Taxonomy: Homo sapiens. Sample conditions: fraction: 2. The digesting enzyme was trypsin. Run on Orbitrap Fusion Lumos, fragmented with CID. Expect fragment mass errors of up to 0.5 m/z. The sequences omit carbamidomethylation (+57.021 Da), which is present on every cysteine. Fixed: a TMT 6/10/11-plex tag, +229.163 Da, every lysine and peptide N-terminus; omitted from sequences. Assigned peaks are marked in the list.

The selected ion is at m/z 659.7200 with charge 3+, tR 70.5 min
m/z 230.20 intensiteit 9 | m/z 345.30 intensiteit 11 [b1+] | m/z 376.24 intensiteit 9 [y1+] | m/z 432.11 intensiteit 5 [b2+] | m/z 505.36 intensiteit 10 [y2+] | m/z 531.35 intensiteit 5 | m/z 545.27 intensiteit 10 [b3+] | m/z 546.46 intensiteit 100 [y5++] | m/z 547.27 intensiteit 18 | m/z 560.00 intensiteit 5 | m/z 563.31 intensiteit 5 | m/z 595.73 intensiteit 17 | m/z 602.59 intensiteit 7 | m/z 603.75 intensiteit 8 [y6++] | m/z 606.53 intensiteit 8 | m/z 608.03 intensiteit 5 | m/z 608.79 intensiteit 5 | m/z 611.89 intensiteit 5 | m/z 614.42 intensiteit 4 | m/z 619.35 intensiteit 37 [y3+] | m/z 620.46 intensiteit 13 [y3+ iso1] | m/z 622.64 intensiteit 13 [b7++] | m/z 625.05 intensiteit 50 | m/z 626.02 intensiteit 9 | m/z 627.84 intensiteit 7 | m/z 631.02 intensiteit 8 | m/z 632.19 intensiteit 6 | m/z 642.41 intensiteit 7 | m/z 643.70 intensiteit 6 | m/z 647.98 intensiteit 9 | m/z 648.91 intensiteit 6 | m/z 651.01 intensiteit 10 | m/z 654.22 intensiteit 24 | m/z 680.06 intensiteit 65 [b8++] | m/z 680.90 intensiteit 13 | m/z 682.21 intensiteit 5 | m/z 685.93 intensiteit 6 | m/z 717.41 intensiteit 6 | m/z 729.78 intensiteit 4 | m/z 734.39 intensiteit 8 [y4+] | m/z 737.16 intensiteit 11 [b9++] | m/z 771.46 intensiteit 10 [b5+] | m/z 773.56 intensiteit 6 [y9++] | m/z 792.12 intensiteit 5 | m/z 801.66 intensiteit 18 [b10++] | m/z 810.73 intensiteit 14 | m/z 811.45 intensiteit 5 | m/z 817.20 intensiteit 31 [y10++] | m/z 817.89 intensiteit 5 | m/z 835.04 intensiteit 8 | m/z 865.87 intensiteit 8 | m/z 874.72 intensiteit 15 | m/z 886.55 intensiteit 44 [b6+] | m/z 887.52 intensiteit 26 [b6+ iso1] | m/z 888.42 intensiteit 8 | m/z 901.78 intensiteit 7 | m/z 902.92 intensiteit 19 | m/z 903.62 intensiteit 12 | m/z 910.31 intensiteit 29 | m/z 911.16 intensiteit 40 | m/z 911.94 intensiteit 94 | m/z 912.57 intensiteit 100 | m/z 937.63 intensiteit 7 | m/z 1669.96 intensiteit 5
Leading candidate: DSLLLDKDNEK, very high
Modified residues: only the fixed ones; Chemical formula: C78[13C]12H152N17[15N]3O28; Precursor error: -0.9 ppm; Share of listed intensity explained: 40%; Bond coverage: 9 of 10; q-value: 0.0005; From protein: Interleukin-1 receptor type 2 (IL1R2, P27930); Position in protein: 172-182; Species: Homo sapiens; Neutral mass: 1976.138 Da; Residues the ladder does not order: none